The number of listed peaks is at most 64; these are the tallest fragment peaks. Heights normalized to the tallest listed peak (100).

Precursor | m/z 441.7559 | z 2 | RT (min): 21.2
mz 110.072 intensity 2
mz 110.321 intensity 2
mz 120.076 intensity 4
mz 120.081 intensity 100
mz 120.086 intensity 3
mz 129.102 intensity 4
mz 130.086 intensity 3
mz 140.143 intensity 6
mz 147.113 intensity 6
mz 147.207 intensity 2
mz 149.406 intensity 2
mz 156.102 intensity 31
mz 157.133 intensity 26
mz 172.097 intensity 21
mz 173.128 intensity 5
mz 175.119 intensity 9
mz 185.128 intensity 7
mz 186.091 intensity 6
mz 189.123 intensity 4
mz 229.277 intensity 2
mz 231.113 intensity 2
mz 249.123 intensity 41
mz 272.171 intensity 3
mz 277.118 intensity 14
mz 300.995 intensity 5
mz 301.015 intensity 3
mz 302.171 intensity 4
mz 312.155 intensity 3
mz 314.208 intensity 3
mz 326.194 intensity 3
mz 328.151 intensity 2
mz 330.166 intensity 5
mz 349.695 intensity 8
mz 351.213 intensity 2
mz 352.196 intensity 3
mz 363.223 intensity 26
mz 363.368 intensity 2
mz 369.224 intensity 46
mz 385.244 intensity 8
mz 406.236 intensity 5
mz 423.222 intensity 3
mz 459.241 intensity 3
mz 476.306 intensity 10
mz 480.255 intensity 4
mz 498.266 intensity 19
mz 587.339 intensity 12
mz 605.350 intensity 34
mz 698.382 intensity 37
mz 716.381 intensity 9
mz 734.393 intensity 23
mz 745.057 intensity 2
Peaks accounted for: 175.119 (y1 +R), 272.171 (y2 +P), 369.224 (y3 +P), 498.266 (y4 +E), 698.382 (y5 +K(+72.02)), 349.695 (y5 2+), 406.236 (y6 2+ +L), 185.128 (b2 +AL), 385.244 (b3 +K(+72.02)), 351.213 (y3-H2O), 352.196 (y3-NH3), 480.255 (y4-H2O), 157.133 (a2)
Call: ALK(+72.02)EPPR
Match confidence: high
Formula: C39H67N11O12
Calculated mass: 881.4971 Da
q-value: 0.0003
Observed mass: 881.497 Da
Order not shown by the fragments: none

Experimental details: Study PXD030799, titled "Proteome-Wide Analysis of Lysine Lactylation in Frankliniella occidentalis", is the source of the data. Species sampled: Frankliniella sp. BIOUG14947-G11. Survey of lysine lactylation across the proteome of the western flower thrips, a vector of plant viruses. Whole thrips proteins were digested and lactylated peptides were enriched with an anti-lactyllysine antibody; there are no experimental groups. Recorded for this sample: material: whole insect; extract: anti-lactyllysine immunoaffinity enrichment. Peptides were produced with trypsin as the protease. Spectra from Q Exactive HF, fragmentation method HCD.